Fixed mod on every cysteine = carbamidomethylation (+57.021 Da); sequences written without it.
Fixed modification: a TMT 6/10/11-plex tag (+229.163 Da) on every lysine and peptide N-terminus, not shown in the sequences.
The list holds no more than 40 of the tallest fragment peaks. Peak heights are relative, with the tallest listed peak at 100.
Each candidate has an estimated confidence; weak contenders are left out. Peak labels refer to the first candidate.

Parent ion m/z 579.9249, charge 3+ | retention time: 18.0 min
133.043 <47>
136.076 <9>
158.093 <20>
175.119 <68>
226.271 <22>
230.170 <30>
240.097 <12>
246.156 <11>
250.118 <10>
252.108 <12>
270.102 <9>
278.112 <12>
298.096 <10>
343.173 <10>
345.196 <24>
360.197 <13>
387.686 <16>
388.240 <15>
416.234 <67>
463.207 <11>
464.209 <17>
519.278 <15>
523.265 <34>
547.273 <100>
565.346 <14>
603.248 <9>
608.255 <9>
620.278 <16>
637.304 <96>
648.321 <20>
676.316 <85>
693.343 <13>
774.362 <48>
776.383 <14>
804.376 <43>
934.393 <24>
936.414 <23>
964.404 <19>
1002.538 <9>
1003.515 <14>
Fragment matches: {"175.119": "y1", "246.156": "y2", "360.197": "y3", "523.265": "y4", "637.304": "y5", "774.362": "y6", "387.686": "y6²⁺", "934.393": "y7", "345.196": "b1", "416.234": "b2", "547.273": "b3", "676.316": "b4", "804.376": "b5", "964.404": "b6", "608.255": "b8²⁺", "158.093": "y1-NH3", "343.173": "y3-NH3", "620.278": "y5-NH3", "388.240": "a2", "519.278": "a3", "648.321": "a4", "776.383": "a5", "936.414": "a6", "250.118": "NY-CO internal", "252.108": "HN internal", "270.102": "CH-CO internal", "278.112": "NY internal", "298.096": "CH internal", "133.043": "immonium C(cam)", "136.076": "immonium Y", "230.170": "tag ion"}
Best hit: DAMEQCHNYNAR, 0.99
PTMs: only the fixed ones; Formula: C67[13C]4H109N22[15N]O24S2; Calculated monoisotopic mass: 1736.7562 Da; Precursor mass error: -1.9 ppm; Bond coverage: 11 of 11; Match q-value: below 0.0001; Taxon: Homo sapiens; Neutral mass: 1736.753 Da; Residues whose order the peaks leave open: none

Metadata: Sample species: Homo sapiens. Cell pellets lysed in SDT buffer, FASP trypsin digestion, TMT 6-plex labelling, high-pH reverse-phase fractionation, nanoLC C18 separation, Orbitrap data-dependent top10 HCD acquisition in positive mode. Experimental condition: strain: SaOS-2; material: osteosarcoma cells; tmt mix: MST4 overexpression and empty vector control, three replicates each. Peptides were generated by digestion with trypsin. Run on Orbitrap Fusion, fragmented with HCD.